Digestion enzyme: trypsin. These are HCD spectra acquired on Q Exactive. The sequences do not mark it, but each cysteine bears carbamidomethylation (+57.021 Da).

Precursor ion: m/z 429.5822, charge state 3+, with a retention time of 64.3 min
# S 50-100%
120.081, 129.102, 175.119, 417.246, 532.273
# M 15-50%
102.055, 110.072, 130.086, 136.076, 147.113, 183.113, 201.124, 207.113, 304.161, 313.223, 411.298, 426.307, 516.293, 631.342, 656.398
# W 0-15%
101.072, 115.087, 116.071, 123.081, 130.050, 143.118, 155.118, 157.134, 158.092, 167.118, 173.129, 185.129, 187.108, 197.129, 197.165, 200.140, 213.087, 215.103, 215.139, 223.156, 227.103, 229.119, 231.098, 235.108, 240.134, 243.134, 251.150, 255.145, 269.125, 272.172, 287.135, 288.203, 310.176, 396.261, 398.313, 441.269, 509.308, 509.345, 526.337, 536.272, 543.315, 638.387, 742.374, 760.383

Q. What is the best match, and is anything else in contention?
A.
1. KLAITEVDLER	very high, 99%

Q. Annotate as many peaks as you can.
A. y_1 175.119 | y_2 304.161 | y_3 417.246 | y_4 532.273 | y_5 631.342 | y_6 760.383 | b_3 313.223 | b_4 426.307 | b_6 656.398 | y_1-NH3 158.092 | y_2-NH3 287.135 | y_6-H2O 742.374 | b_5-H2O 509.345 | b_6-H2O 638.387 | a_4 398.313 | imm. E 102.055

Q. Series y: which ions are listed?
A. y1, y2, y3, y4, y5 and y6.

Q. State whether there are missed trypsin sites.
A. Cleavage was missed after K1, for a total of 1.